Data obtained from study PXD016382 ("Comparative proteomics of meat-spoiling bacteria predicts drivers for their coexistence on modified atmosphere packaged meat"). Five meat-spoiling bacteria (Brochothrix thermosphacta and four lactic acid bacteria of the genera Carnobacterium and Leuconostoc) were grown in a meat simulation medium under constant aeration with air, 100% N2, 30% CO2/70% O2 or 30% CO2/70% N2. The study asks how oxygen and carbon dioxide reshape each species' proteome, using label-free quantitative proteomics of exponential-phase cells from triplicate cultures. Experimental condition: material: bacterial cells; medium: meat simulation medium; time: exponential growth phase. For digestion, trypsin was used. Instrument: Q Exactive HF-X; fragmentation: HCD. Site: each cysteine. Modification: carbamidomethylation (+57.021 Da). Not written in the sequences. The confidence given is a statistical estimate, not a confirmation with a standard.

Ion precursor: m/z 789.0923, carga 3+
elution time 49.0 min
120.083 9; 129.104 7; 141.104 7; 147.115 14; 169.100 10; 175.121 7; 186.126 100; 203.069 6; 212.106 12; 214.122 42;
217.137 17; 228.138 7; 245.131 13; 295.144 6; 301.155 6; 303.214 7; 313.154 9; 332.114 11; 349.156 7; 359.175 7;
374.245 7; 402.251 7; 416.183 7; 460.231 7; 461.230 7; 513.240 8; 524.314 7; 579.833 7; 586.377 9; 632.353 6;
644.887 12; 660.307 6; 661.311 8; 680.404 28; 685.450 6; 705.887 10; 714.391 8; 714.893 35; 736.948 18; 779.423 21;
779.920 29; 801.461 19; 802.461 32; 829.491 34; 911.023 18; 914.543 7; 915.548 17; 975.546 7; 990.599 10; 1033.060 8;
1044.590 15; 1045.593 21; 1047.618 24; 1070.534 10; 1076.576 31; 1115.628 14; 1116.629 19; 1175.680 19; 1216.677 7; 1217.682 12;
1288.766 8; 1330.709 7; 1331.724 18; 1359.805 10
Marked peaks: 186.126 (a2), 214.122 (b2), 829.491 (y16++), 1076.576 (y20++), 680.404 (y13++), 1047.618 (y10), 1175.680 (y11), 736.948 (y14++), 911.023 (y17++), 644.887 (y12++), 332.114 (SDE internal), 1359.805 (y13), 990.599 (y9), 586.377 (y5), 1288.766 (y12), 1033.060 (y19++), 228.138 (VQ internal), 975.546 (y18++), 416.183 (b4), 524.314 (y10++), 175.121 (y1), 402.251 (y3), 349.156 (YGQ internal), 579.833 (y11-NH3++), 685.450 (y6), 203.069 (SD internal), 301.155 (b3)
Leading candidate: NVSDEYGQIAIQGPHAVAIVQR
How sure: 99%
Mods: none | Chemical formula: C103H165N31O33 | Share of listed intensity explained: 49% | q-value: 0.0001 | Protein match: Aminomethyltransferase (gcvT, A0A2X0S375) | Position in protein: 139-160 | Observed mass: 2364.255 Da | Order not shown by the fragments: N1-V2, G7-Q8, P14-A16, A18-I19, V20-Q21